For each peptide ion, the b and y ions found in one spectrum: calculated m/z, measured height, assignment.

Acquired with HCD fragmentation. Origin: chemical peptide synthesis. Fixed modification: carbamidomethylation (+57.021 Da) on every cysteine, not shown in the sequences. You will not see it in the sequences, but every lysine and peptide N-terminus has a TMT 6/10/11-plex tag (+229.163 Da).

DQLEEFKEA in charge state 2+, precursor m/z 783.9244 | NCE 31
BEGIN PEAKS
mass=345.197, height=480 [b1]
mass=473.256, height=350 [b2]
mass=576.355, height=220 [y3]
mass=586.340, height=220 [b3]
mass=674.879, height=600 [b7^2+]
mass=715.382, height=320 [b4]
mass=723.424, height=320 [y4]
mass=739.401, height=1000 [b8^2+]
mass=844.425, height=370 [b5]
mass=852.466, height=290 [y5]
mass=981.509, height=300 [y6]
mass=991.493, height=200 [b6]
mass=1094.593, height=220 [y7]
mass=1222.652, height=300 [y8]
END PEAKS

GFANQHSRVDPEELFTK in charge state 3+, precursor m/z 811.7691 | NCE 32
BEGIN PEAKS
mass=287.192, height=71 [b1]
mass=376.276, height=515 [y1]
mass=434.260, height=101 [b2]
mass=442.732, height=71 [b6^2+]
mass=477.323, height=323 [y2]
mass=486.248, height=40 [b7^2+]
mass=505.297, height=71 [b3]
mass=564.299, height=81 [b8^2+]
mass=619.340, height=81 [b4]
mass=624.392, height=182 [y3]
mass=671.347, height=1000 [b10^2+]
mass=737.476, height=111 [y4]
mass=747.399, height=192 [b5]
mass=775.425, height=51 [y11^2+]
mass=784.394, height=61 [b12^2+]
mass=848.916, height=71 [b13^2+]
mass=866.518, height=81 [y5]
mass=884.458, height=71 [b6]
mass=905.458, height=40 [b14^2+]
mass=971.490, height=40 [b7]
mass=1092.614, height=545 [y7]
mass=1341.686, height=101 [b10]
END PEAKS

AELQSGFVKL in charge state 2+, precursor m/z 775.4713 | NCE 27
BEGIN PEAKS
mass=301.207, height=260 [b1]
mass=430.250, height=470 [b2]
mass=489.360, height=320 [y2]
mass=543.334, height=310 [b3]
mass=588.428, height=140 [y3]
mass=671.393, height=350 [b4]
mass=709.924, height=1000 [b9^2+]
mass=735.497, height=60 [y4]
mass=758.425, height=170 [b5]
mass=792.518, height=200 [y5]
mass=815.446, height=80 [b6]
mass=879.550, height=250 [y6]
mass=962.514, height=120 [b7]
mass=1007.609, height=180 [y7]
mass=1061.583, height=120 [b8]
mass=1120.693, height=160 [y8]
mass=1249.735, height=110 [y9]
END PEAKS

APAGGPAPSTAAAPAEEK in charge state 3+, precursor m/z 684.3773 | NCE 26
BEGIN PEAKS
mass=301.207, height=10 [b1]
mass=376.276, height=60 [y1]
mass=401.729, height=460 [y5^2+]
mass=437.248, height=80 [y6^2+]
mass=469.297, height=20 [b3]
mass=505.318, height=70 [y2]
mass=526.319, height=20 [b4]
mass=583.340, height=100 [b5]
mass=634.361, height=90 [y3]
mass=650.851, height=70 [y11^2+]
mass=680.393, height=20 [b6]
mass=705.398, height=70 [y4]
mass=751.430, height=650 [b7]
mass=802.451, height=1000 [y5]
mass=873.488, height=120 [y6]
mass=935.515, height=20 [b9]
mass=944.525, height=110 [y7]
mass=1015.562, height=30 [y8]
mass=1036.562, height=10 [b10]
mass=1116.610, height=10 [y9]
mass=1178.637, height=20 [b12]
mass=1249.674, height=80 [b13]
END PEAKS

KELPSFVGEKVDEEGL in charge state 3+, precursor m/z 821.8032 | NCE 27
BEGIN PEAKS
mass=358.739, height=500 [b2^2+]
mass=415.281, height=1000 [b3^2+]
mass=463.807, height=100 [b4^2+]
mass=507.323, height=300 [b5^2+]
mass=580.858, height=700 [b6^2+]
mass=630.392, height=900 [b7^2+]
mass=658.903, height=200 [b8^2+]
mass=723.424, height=200 [b9^2+]
mass=817.927, height=100 [y13^2+]
mass=829.555, height=200 [b3]
mass=902.053, height=200 [b10^2+]
mass=1073.622, height=100 [b13^2+]
mass=1204.626, height=300 [y9]
END PEAKS

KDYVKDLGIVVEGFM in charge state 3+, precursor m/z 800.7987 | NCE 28
BEGIN PEAKS
mass=150.058, height=304 [y1]
mass=297.127, height=435 [y2]
mass=351.731, height=261 [b2^2+]
mass=354.148, height=109 [y3]
mass=483.191, height=130 [y4]
mass=582.259, height=109 [y5]
mass=661.426, height=65 [b5^2+]
mass=681.328, height=65 [y6]
mass=718.939, height=631 [b6^2+]
mass=775.482, height=174 [b7^2+]
mass=803.992, height=174 [b8^2+]
mass=860.534, height=609 [b9^2+]
mass=910.068, height=891 [b10^2+]
mass=959.603, height=848 [b11^2+]
mass=1024.124, height=696 [b12^2+]
mass=1052.635, height=1000 [b13^2+]
mass=1126.169, height=261 [b14^2+]
END PEAKS

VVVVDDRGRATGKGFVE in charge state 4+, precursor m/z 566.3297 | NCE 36
BEGIN PEAKS
mass=148.060, height=30 [y1]
mass=247.129, height=20 [y2]
mass=329.239, height=40 [b1]
mass=428.307, height=50 [b2]
mass=469.607, height=140 [y11^3+]
mass=507.949, height=1000 [y12^3+]
mass=527.375, height=60 [b3]
mass=625.856, height=20 [y10^2+]
mass=626.444, height=20 [b4]
mass=645.360, height=20 [y16^3+]
mass=741.471, height=270 [b5]
mass=856.498, height=10 [b6]
END PEAKS